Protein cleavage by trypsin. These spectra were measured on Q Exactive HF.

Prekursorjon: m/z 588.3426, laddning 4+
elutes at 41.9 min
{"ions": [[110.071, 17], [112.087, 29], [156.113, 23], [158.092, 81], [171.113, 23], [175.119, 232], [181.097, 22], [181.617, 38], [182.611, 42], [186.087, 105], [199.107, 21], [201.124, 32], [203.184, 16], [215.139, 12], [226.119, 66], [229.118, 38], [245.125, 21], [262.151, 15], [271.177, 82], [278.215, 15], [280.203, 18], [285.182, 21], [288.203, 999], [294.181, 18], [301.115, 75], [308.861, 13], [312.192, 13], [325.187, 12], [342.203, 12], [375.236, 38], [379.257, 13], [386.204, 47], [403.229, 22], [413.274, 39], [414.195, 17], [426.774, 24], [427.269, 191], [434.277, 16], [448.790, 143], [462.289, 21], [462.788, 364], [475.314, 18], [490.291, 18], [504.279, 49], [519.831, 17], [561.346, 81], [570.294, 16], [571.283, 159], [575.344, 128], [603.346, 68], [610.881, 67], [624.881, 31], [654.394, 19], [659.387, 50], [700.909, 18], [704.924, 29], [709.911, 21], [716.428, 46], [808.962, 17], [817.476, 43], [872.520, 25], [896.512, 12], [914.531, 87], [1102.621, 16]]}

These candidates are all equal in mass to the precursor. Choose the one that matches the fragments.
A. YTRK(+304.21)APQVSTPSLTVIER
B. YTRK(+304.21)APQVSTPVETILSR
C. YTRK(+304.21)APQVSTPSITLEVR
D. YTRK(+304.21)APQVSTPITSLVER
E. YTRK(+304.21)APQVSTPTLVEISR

Answer: E
Matching the b and y ions to the spectrum gives 10 for A, 13 for B, 11 for C, 12 for D and 16 for E.

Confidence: secure
Assigned peaks:
m/z 175.119: y1
m/z 262.151: y2
m/z 375.236: y3
m/z 504.279: y4
m/z 603.346: y5
m/z 716.428: y6
m/z 817.476: y7
m/z 914.531: y8
m/z 1102.621: y10
m/z 427.269: b4++
m/z 285.182: b4+++
m/z 462.788: b5++
m/z 308.861: b5+++
m/z 575.344: b7++
m/z 624.881: b8++
m/z 659.387: b15+++
m/z 158.092: y1-NH3
m/z 245.125: y2-NH3
m/z 896.512: y8-H2O
m/z 709.911: b10-H2O++
m/z 808.962: b12-H2O++
m/z 294.181: int(PTL-H2O)
m/z 312.192: int(PTL)
m/z 325.187: int(PQV)
m/z 342.203: int(LVE)
m/z 112.087: immonium R-NH3